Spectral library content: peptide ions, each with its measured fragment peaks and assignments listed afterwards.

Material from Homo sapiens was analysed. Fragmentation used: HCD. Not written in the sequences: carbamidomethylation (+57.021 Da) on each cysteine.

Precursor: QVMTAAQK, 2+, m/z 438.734
peak_mz=129.102 intensity=46 label=y1-H2O
peak_mz=130.087 intensity=8 label=y1-NH3
peak_mz=147.113 intensity=27 label=y1
peak_mz=182.129 intensity=38
peak_mz=183.114 intensity=46
peak_mz=200.104 intensity=6 label=internal-AQ
peak_mz=200.140 intensity=38 label=a2
peak_mz=210.124 intensity=32 label=b2-H2O
peak_mz=211.108 intensity=9 label=b2-NH3
peak_mz=212.948 intensity=6
peak_mz=215.086 intensity=6
peak_mz=223.093 intensity=8
peak_mz=223.188 intensity=6
peak_mz=228.135 intensity=6 label=b2
peak_mz=239.162 intensity=26
peak_mz=257.160 intensity=7 label=y2-H2O
peak_mz=272.171 intensity=11
peak_mz=275.171 intensity=10 label=y2
peak_mz=280.702 intensity=5
peak_mz=342.149 intensity=12 label=b3-NH3
peak_mz=346.209 intensity=27 label=y3
peak_mz=364.793 intensity=6
peak_mz=379.085 intensity=9
peak_mz=417.247 intensity=73 label=y4
peak_mz=419.842 intensity=10
peak_mz=421.837 intensity=43
peak_mz=425.184 intensity=11
peak_mz=443.197 intensity=14 label=b4-NH3
peak_mz=496.221 intensity=13
peak_mz=501.265 intensity=6 label=y5-NH3
peak_mz=513.251 intensity=9 label=b5-H2O
peak_mz=515.282 intensity=13
peak_mz=518.295 intensity=95 label=y5
peak_mz=534.286 intensity=7
peak_mz=556.175 intensity=7
peak_mz=576.000 intensity=7
peak_mz=584.283 intensity=11 label=b6-H2O
peak_mz=612.333 intensity=42
peak_mz=649.335 intensity=100 label=y6
peak_mz=712.352 intensity=10 label=b7-H2O
Est. probability: 0.99

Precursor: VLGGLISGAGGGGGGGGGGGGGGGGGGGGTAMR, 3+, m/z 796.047
peak_mz=120.081 intensity=11
peak_mz=129.102 intensity=12
peak_mz=175.119 intensity=53 label=y1
peak_mz=185.165 intensity=13 label=a2
peak_mz=228.135 intensity=14 label=internal-LGG
peak_mz=241.094 intensity=13
peak_mz=286.115 intensity=19
peak_mz=306.160 intensity=47 label=y2
peak_mz=313.223 intensity=11
peak_mz=325.127 intensity=15
peak_mz=327.203 intensity=31 label=b4
peak_mz=341.218 intensity=43 label=internal-LGGL
peak_mz=377.195 intensity=61 label=y3
peak_mz=382.147 intensity=38
peak_mz=396.223 intensity=14
peak_mz=412.292 intensity=45 label=a5
peak_mz=439.168 intensity=38
peak_mz=440.287 intensity=100 label=b5
peak_mz=454.303 intensity=29
peak_mz=478.244 intensity=30 label=y4
peak_mz=508.348 intensity=31
peak_mz=509.301 intensity=14
peak_mz=525.375 intensity=37 label=a6
peak_mz=535.267 intensity=27 label=y5
peak_mz=553.370 intensity=85 label=b6
peak_mz=592.286 intensity=64 label=y6
peak_mz=610.226 intensity=12
peak_mz=649.306 intensity=91 label=y7
peak_mz=655.375 intensity=12
peak_mz=706.331 intensity=98 label=y8
peak_mz=763.351 intensity=97 label=y9
peak_mz=768.455 intensity=29 label=b9
peak_mz=820.376 intensity=86 label=y10
peak_mz=825.344 intensity=13
peak_mz=877.396 intensity=96 label=y11
peak_mz=934.408 intensity=52 label=y12
peak_mz=991.437 intensity=52 label=y13
peak_mz=1048.461 intensity=31 label=y14
peak_mz=1105.492 intensity=32 label=y15
peak_mz=1162.522 intensity=11
Est. probability: 0.99

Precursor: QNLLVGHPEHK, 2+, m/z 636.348
peak_mz=110.072 intensity=53 label=imm. H
peak_mz=120.082 intensity=96
peak_mz=129.103 intensity=32 label=y1-H2O
peak_mz=136.076 intensity=19
peak_mz=175.120 intensity=24
peak_mz=225.100 intensity=39 label=b2-H2O
peak_mz=226.083 intensity=25 label=b2-NH3
peak_mz=233.166 intensity=31
peak_mz=243.110 intensity=30 label=b2
peak_mz=253.095 intensity=17
peak_mz=261.160 intensity=20
peak_mz=266.162 intensity=49 label=y2-H2O
peak_mz=284.172 intensity=35 label=y2
peak_mz=306.146 intensity=22
peak_mz=311.172 intensity=33
peak_mz=338.184 intensity=34 label=b3-H2O
peak_mz=339.167 intensity=73 label=b3-NH3
peak_mz=346.150 intensity=17 label=internal-HPE-H2O
peak_mz=356.194 intensity=39 label=b3
peak_mz=364.164 intensity=28 label=internal-HPE
peak_mz=424.255 intensity=24
peak_mz=451.270 intensity=15 label=b4-H2O
peak_mz=452.253 intensity=27 label=b4-NH3
peak_mz=477.244 intensity=70
peak_mz=492.258 intensity=52 label=y4-H2O
peak_mz=504.237 intensity=33
peak_mz=510.269 intensity=100 label=y4
peak_mz=576.317 intensity=49
peak_mz=629.316 intensity=16 label=y5-H2O
peak_mz=686.341 intensity=27 label=y6-H2O
peak_mz=689.398 intensity=59
peak_mz=690.416 intensity=16
peak_mz=704.350 intensity=59 label=y6
peak_mz=785.407 intensity=23 label=y7-H2O
peak_mz=788.471 intensity=36
peak_mz=803.419 intensity=50 label=y7
peak_mz=901.556 intensity=17
peak_mz=916.507 intensity=31 label=y8
peak_mz=1011.483 intensity=16
peak_mz=1016.581 intensity=21
Est. probability: 0.99

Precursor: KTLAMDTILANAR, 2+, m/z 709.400
peak_mz=129.103 intensity=62
peak_mz=151.087 intensity=12
peak_mz=155.119 intensity=8
peak_mz=158.093 intensity=5 label=y1-NH3
peak_mz=175.120 intensity=14 label=y1
peak_mz=185.130 intensity=9 label=internal-LA
peak_mz=187.145 intensity=18 label=internal-TL-CO
peak_mz=195.114 intensity=6
peak_mz=197.166 intensity=9
peak_mz=202.124 intensity=7
peak_mz=212.141 intensity=8 label=b2-H2O
peak_mz=215.141 intensity=14 label=internal-TL
peak_mz=230.152 intensity=10 label=b2
peak_mz=246.157 intensity=5 label=y2
peak_mz=281.199 intensity=13
peak_mz=286.178 intensity=12 label=internal-TLA
peak_mz=290.189 intensity=5
peak_mz=299.210 intensity=6
peak_mz=307.214 intensity=9
peak_mz=343.175 intensity=8 label=y3-NH3
peak_mz=360.201 intensity=7 label=y3
peak_mz=370.248 intensity=6
peak_mz=414.274 intensity=8 label=b4
peak_mz=431.240 intensity=23 label=y4
peak_mz=527.302 intensity=8 label=b5-H2O
peak_mz=544.324 intensity=41 label=y5
peak_mz=657.409 intensity=24 label=y6
peak_mz=660.340 intensity=5 label=b6
peak_mz=692.294 intensity=8
peak_mz=714.432 intensity=7
peak_mz=758.456 intensity=100 label=y7
peak_mz=856.466 intensity=5 label=b8-H2O
peak_mz=873.485 intensity=59 label=y8
peak_mz=987.523 intensity=5
peak_mz=1004.526 intensity=77 label=y9
peak_mz=1057.548 intensity=6 label=y10-H2O
peak_mz=1075.563 intensity=70 label=y10
peak_mz=1188.647 intensity=52 label=y11
peak_mz=1271.671 intensity=7
peak_mz=1289.699 intensity=30 label=y12
Est. probability: 0.99

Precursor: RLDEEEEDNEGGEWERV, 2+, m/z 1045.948
peak_mz=110.071 intensity=7
peak_mz=112.087 intensity=16 label=imm. R-NH3
peak_mz=115.087 intensity=9
peak_mz=130.065 intensity=15
peak_mz=157.109 intensity=18
peak_mz=159.092 intensity=60 label=imm. W
peak_mz=175.119 intensity=18
peak_mz=225.171 intensity=18
peak_mz=251.114 intensity=8
peak_mz=257.161 intensity=19 label=y2-NH3
peak_mz=270.193 intensity=15 label=b2
peak_mz=274.188 intensity=42 label=y2
peak_mz=287.219 intensity=11
peak_mz=313.235 intensity=12
peak_mz=316.130 intensity=10 label=internal-EW
peak_mz=368.193 intensity=27 label=b3-NH3
peak_mz=385.220 intensity=100 label=b3
peak_mz=403.231 intensity=7 label=y3
peak_mz=490.241 intensity=12
peak_mz=497.236 intensity=9 label=b4-NH3
peak_mz=514.263 intensity=23 label=b4
peak_mz=589.309 intensity=33 label=y4
peak_mz=643.305 intensity=16 label=b5
peak_mz=733.326 intensity=11
peak_mz=744.354 intensity=9 label=a6
peak_mz=755.321 intensity=9 label=b6-NH3
peak_mz=772.348 intensity=16 label=b6
peak_mz=832.396 intensity=39 label=y7
peak_mz=884.367 intensity=8 label=b7-NH3
peak_mz=901.394 intensity=19 label=b7
peak_mz=944.433 intensity=7
peak_mz=976.416 intensity=16
peak_mz=996.416 intensity=11
peak_mz=999.391 intensity=14 label=b8-NH3
peak_mz=1016.418 intensity=78 label=b8
peak_mz=1075.481 intensity=58 label=y9
peak_mz=1190.514 intensity=8 label=y10
peak_mz=1231.510 intensity=8 label=a10
peak_mz=1259.501 intensity=10 label=b10
peak_mz=1502.585 intensity=12 label=b13
Est. probability: 0.99

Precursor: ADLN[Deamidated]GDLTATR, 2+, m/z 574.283
peak_mz=86.097 intensity=100 label=imm. L/I
peak_mz=88.040 intensity=1 label=imm. D
peak_mz=102.055 intensity=1
peak_mz=105.066 intensity=3
peak_mz=141.066 intensity=7
peak_mz=159.076 intensity=7 label=a2
peak_mz=175.119 intensity=4 label=y1
peak_mz=187.071 intensity=13 label=b2
peak_mz=201.123 intensity=9 label=internal-DL-CO
peak_mz=203.139 intensity=4
peak_mz=216.097 intensity=3
peak_mz=227.175 intensity=3
peak_mz=229.118 intensity=6 label=internal-DL
peak_mz=231.099 intensity=1
peak_mz=242.521 intensity=1
peak_mz=259.092 intensity=15
peak_mz=276.165 intensity=2 label=y2
peak_mz=288.082 intensity=4 label=internal-N[Deamidated]GD
peak_mz=300.155 intensity=1 label=b3
peak_mz=326.170 intensity=1
peak_mz=347.202 intensity=7 label=y3
peak_mz=349.227 intensity=1
peak_mz=354.164 intensity=3
peak_mz=372.175 intensity=6
peak_mz=401.166 intensity=3 label=internal-DLN[Deamidated]G
peak_mz=424.709 intensity=1 label=y8++
peak_mz=448.250 intensity=14 label=y4
peak_mz=462.311 intensity=1
peak_mz=481.252 intensity=7 label=y9++
peak_mz=561.335 intensity=15 label=y5
peak_mz=591.353 intensity=1
peak_mz=676.363 intensity=8 label=y6
peak_mz=733.385 intensity=12 label=y7
peak_mz=734.761 intensity=2
peak_mz=830.397 intensity=4 label=y8-H2O
peak_mz=831.383 intensity=5 label=y8-NH3
peak_mz=848.408 intensity=72 label=y8
peak_mz=934.486 intensity=7
peak_mz=961.491 intensity=7 label=y9
peak_mz=962.482 intensity=1
Est. probability: 0.99